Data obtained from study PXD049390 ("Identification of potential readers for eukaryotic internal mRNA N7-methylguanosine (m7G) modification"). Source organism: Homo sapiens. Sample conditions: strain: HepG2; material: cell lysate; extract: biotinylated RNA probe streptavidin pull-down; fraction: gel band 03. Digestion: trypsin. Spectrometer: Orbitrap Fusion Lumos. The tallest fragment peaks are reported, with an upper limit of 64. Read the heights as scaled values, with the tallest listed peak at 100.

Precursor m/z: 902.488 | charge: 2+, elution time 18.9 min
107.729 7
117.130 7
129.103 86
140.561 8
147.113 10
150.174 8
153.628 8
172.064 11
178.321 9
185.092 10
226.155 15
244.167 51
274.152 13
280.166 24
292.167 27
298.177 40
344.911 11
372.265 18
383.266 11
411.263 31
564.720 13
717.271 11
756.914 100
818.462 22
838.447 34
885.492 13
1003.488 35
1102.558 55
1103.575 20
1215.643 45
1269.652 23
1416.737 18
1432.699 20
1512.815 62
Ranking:
1. KYPSIIVNC[Carbamidomethyl]VEEKPK [99%]
Chemical formula: C81H134N20O24S
Bond coverage: 8 of 14
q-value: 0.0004
Protein's organism: Homo sapiens
Residues the ladder does not order: P3-I5, N8-E12
Ions assigned:
- 129.103: y1-H2O
- 147.113: y1
- 185.092: internal-PS
- 226.155: y2-H2O
- 244.167: y2
- 274.152: b2-H2O
- 280.166: internal-PSI-H2O
- 292.167: b2
- 298.177: internal-PSI
- 372.265: y3
- 411.263: internal-PSII
- 756.914: y13++
- 838.447: y14++
- 1003.488: y8
- 1102.558: y9
- 1215.643: y10
- 1432.699: b12
- 1512.815: y13